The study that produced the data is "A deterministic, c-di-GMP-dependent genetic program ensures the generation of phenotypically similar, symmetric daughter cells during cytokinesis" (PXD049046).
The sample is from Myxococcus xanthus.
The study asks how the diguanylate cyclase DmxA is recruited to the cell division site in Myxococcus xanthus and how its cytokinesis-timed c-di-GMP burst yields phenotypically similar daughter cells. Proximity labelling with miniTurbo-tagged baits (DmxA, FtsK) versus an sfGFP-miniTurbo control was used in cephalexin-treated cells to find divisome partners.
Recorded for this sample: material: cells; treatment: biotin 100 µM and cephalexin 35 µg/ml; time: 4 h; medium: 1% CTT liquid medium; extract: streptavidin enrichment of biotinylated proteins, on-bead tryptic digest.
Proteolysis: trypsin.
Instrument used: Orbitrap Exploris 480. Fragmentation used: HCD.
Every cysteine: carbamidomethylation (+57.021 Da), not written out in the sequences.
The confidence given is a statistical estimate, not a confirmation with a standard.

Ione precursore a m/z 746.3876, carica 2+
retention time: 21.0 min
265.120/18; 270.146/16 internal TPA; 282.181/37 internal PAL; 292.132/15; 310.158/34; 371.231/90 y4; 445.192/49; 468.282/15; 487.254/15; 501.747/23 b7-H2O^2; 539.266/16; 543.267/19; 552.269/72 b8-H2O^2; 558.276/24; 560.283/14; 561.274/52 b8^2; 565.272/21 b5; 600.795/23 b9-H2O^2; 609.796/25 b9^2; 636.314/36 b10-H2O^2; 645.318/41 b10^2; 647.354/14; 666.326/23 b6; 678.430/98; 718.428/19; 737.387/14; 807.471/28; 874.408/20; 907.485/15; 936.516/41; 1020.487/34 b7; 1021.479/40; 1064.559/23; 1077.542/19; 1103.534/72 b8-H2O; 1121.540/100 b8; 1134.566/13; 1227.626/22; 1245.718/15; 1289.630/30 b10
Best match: HLNEATK(bio)TPALA (probable)
Modifications: biotinylation on K7; Monoisotopic mass: 1490.7551 Da; Intensity explained: 54%; Cleavages seen: 6 of 11; Peptide ends: one end was not made by the enzyme; Residues whose order the peaks leave open: H1-A5, L11-A12